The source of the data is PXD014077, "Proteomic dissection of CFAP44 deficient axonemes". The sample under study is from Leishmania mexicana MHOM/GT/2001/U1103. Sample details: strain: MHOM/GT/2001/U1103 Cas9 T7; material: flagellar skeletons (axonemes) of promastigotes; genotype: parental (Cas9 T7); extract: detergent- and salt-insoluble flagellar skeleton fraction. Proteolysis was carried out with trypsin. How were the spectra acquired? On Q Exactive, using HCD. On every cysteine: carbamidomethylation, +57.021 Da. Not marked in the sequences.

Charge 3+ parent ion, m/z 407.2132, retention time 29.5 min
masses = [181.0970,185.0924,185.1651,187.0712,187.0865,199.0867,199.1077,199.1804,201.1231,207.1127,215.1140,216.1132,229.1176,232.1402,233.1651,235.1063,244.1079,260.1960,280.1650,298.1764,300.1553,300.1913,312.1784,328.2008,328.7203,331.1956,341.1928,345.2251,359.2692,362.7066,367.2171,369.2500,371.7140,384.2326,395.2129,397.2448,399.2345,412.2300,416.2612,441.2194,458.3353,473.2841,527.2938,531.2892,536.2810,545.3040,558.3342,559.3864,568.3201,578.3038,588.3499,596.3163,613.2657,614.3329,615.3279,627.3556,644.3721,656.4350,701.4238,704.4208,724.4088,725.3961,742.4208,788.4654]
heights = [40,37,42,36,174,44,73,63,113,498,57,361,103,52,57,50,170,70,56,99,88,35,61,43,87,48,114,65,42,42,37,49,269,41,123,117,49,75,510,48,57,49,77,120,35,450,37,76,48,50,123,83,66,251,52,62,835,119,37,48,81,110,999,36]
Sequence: AYGWPSRAPSK
Confidence: 0.90
Close rivals: none close
Modified residues: none
Elemental formula: C56H82N16O15
Precursor mass error: +2.6 ppm
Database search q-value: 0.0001
Protein: Uncharacterized protein (LMXM_14_1430, E9APZ1)
Position in protein: 106-116
Measured neutral mass: 1218.618 Da
Peak labels:
  331.1956 y3
  558.3342 y5
  742.4208 y7
  371.7140 y7 2+
  235.1063 b2
  627.3556 y6-H2O
  724.4088 y7-H2O
  725.3961 y7-NH3
  362.7066 y7-H2O 2+
  207.1127 a2
  341.1928 int PSR
  412.2300 int PSRA
  596.3163 int PSRAPS